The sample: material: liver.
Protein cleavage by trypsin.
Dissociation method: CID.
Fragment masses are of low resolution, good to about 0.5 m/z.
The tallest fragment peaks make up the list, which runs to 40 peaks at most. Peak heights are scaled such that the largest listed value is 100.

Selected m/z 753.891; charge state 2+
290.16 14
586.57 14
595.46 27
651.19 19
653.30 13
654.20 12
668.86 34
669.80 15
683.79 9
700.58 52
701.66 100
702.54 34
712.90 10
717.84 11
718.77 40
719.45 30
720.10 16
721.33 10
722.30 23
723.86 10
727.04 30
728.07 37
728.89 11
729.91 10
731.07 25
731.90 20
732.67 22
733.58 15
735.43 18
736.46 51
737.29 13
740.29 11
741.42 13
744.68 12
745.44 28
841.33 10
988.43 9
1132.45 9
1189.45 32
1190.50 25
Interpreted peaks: 290.16 = a2, 595.46 = y12 2+, 668.86 = y13 2+, 722.30 = y7-H2O, 740.29 = y7, 841.33 = y8, 988.43 = y9, 1132.45 = y11, 1189.45 = y12
Candidate: [Carbamidomethyl]-LFGGSFTHQASVAK (prob. 0.85); none of these (prob. 0.15)
Mods: carbamidomethylation on the N-terminus
Chemical formula: C68H103N19O20
Intensity explained: 19%
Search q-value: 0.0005